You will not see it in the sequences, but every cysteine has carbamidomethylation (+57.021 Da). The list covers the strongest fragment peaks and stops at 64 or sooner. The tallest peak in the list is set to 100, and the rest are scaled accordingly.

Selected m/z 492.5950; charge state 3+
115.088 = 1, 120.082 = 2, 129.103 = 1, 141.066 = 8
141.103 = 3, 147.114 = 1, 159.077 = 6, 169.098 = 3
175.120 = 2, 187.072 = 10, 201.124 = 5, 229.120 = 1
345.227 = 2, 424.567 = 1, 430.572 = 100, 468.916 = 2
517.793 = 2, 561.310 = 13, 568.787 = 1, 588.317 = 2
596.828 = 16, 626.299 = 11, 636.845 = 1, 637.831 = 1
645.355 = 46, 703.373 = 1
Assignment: ADPASDRASLFVAR
Match confidence: 90%
Competing matches: none
Mods: none | Chemical formula: C63H102N20O21 | Calculated monoisotopic mass: 1474.7528 Da | Error: +7.0 ppm | Explained intensity: 88% | Bonds covered: 7 of 13 | Organism: Homo sapiens | Neutral mass: 1474.763 Da | Order taken from the database: D6-F11, V12-A13
Assignments: 175.120 y1, 345.227 y3, 517.793 y9²⁺, 561.310 y10²⁺, 596.828 y11²⁺, 645.355 y12²⁺, 430.572 y12³⁺, 468.916 y13³⁺, 187.072 b2, 588.317 y11-NH3²⁺, 636.845 y12-NH3²⁺, 159.077 a2, 141.103 int PA-CO, 169.098 int PA, 201.124 int SL, 120.082 immonium F

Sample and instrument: The origin of the sample is Homo sapiens. Digestion: trypsin. Ions fragmented via HCD.